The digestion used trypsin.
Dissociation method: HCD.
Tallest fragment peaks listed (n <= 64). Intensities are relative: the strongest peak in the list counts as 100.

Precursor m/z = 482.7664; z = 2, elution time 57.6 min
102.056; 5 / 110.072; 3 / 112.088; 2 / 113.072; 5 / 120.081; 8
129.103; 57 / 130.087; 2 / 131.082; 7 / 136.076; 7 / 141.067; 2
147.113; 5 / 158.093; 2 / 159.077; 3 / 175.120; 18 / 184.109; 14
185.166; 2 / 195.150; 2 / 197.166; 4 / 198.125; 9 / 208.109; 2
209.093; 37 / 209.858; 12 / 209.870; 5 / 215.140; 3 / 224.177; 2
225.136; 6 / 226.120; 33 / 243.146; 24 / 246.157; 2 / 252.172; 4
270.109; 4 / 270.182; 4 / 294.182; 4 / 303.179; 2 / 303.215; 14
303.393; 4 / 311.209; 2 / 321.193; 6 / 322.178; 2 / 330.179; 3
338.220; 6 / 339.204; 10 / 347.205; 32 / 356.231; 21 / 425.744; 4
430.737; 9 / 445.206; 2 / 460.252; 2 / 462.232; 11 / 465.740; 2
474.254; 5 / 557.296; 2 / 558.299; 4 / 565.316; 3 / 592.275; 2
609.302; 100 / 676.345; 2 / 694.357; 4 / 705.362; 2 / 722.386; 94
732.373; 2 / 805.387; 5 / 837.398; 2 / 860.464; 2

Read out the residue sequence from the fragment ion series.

Converting the precursor at m/z 482.7664 (2+) to neutral mass gives 963.518 Da.

The y ladder begins at 19.018 (water plus a proton) and is read from the C-terminus:
y1 175.120: +156.102 = R
y2 246.157: +71.037 = A
y3 347.205: +101.048 = T
y4 462.232: +115.027 = D
y5 609.302: +147.070 = F
y6 722.386: +113.084 = L/I
Step from the last y ion to MH+: 242.14 = possibly E + L/I, or K + N

Start at 1.007 (a proton) and follow the b series from the N-terminus:
b2 243.146: +242.139 = possibly E + L/I, or K + N
b3 356.231: +113.085 = L/I

What the steps support is [gap 242.139]LFDTAR; they leave the rest open. L is written for L/I.

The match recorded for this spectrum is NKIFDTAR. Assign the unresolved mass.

242.139 Da is NK, whose residues add up to 242.138.
Calculated mass 963.514 Da; observed 963.518 Da.

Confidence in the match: secure
Annotated peaks: 175.120: y(1)+ | 246.157: y(2)+ | 347.205: y(3)+ | 462.232: y(4)+ | 609.302: y(5)+ | 722.386: y(6)+ | 425.744: y(7)++ | 243.146: b(2)+ | 356.231: b(3)+ | 158.093: y(1)-NH3+ | 330.179: y(3)-NH3+ | 445.206: y(4)-NH3+ | 592.275: y(5)-NH3+ | 705.362: y(6)-NH3+ | 225.136: b(2)-H2O+ | 226.120: b(2)-NH3+ | 338.220: b(3)-H2O+ | 339.204: b(3)-NH3+ | 474.254: p-NH3++ | 112.088: imm R-NH3 | 120.081: imm F